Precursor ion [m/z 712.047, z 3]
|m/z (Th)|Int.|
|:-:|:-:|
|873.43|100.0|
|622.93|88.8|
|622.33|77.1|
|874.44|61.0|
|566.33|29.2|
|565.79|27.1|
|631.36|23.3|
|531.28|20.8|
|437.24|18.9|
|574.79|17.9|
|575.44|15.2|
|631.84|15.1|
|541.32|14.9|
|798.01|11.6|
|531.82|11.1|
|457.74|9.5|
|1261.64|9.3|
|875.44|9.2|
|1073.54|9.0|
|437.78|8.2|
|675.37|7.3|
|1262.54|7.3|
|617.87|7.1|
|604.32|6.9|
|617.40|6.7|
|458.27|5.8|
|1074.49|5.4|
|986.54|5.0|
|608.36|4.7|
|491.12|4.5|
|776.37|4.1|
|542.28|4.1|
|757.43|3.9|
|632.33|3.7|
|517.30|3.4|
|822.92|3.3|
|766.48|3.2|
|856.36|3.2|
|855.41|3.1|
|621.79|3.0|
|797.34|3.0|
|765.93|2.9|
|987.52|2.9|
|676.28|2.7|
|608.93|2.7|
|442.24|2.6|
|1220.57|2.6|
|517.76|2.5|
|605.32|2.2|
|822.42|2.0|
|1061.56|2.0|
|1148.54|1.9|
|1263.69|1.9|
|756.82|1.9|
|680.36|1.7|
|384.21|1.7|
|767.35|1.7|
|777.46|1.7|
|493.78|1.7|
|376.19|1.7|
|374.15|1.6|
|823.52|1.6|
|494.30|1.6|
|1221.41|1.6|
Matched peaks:
| m/z | ion |
|---|---|
| 376.19 | y3 +NSR |
| 491.12 | y4 +D |
| 604.32 | y5 +I |
| 675.37 | y6 +A |
| 776.37 | y7 +T |
| 873.43 | y8 +P |
| 437.24 | y8^2 |
| 986.54 | y9 +L |
| 1073.54 | y10 +S |
| 1220.57 | y11 +F |
| 797.34 | y14^2 +PEF |
| 442.24 | b1 +[TMTpro]-H |
| 541.32 | b2 +V |
| 457.74 | b5^2 +PEF |
| 1061.56 | b6 +F |
| 531.28 | b6^2 |
| 574.79 | b7^2 +S |
| 1261.64 | b8 +L |
| 631.36 | b8^2 |
| 765.93 | b11^2 +PTA |
| 822.42 | b12^2 +I |
| 855.41 | y8-H2O |
| 856.36 | y8-NH3 |
| 565.79 | b7-H2O^2 |
| 622.33 | b8-H2O^2 |
| 542.28 | b2 isotope |
| 605.32 | y5 isotope |
| 676.28 | y6 isotope |
| 777.46 | y7 isotope |
| 874.44 | y8 isotope |
| 987.52 | y9 isotope |
| 1074.49 | y10 isotope |
| 1221.41 | y11 isotope |
| 1262.54 | b8 isotope |
Top candidate: [TMTpro]-HVPEFFSLPTAIDNSR
Match confidence: secure, 99%
Bond coverage: 11 of 15
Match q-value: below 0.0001
Protein match: Phosphoserine aminotransferase (serC, A0A291QAX7)
Protein positions: 226-241
Taxon: Streptomyces formicae
Measured neutral mass: 2133.119 Da

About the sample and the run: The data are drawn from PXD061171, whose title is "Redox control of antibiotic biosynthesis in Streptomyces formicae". The sample material stems from Streptomyces formicae. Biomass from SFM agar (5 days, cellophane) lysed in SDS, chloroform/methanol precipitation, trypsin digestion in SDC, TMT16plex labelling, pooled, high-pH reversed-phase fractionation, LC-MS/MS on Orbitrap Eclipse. The sample: material: whole-cell biomass; medium: SFM agar; time: 5 days growth. Digestion of the proteins employed trypsin. Spectra were recorded on Orbitrap Eclipse using CID fragmentation. Fragment m/z values are accurate only to about 0.5.